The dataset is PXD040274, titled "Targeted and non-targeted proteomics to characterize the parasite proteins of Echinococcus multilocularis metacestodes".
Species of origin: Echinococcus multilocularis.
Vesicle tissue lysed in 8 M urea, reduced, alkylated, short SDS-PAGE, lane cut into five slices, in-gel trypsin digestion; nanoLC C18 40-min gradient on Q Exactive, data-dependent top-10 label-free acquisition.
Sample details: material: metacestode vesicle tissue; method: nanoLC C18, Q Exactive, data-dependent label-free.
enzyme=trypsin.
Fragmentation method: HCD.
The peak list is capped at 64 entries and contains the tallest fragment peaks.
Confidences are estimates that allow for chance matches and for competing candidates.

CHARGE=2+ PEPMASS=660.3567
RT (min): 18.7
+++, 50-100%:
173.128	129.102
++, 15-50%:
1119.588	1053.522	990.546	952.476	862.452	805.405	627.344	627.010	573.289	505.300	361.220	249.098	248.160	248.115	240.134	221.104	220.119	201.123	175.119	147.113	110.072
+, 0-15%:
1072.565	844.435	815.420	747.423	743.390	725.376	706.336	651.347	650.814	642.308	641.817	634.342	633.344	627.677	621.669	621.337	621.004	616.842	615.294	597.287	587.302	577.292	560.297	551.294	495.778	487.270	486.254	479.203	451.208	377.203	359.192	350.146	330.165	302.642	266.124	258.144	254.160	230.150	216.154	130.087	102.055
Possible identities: {"SLEKDIEKETK": "99%"}
Modified residues: none | Calculated mass: 1318.6980 Da | Precursor error: +0.6 ppm | Bond coverage: 10 of 10 | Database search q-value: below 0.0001 | Order not fixed by the main ion series: none
Identified fragments: 173.13 = a2, 129.10 = y1-H2O, 201.12 = b2, 248.16 = y2, 862.45 = y7, 240.13 = internal EK-H2O, 147.11 = y1, 990.55 = y8, 573.29 = b5, 1119.59 = y9, 505.30 = y4, 130.09 = y1-NH3, 359.19 = y3-H2O, 551.29 = y9-H2O++, 651.35 = precursor-H2O++, 747.42 = y6, 634.34 = y5, 560.30 = y9++, 495.78 = y8++, 230.15 = y2-H2O, 815.42 = b7, 258.14 = internal EK, 587.30 = b10++, 102.06 = Imm-E, 487.27 = y8-NH3++, 616.84 = y10++, 330.17 = b3, 844.44 = y7-H2O, 377.20 = y3, 486.25 = internal LEKD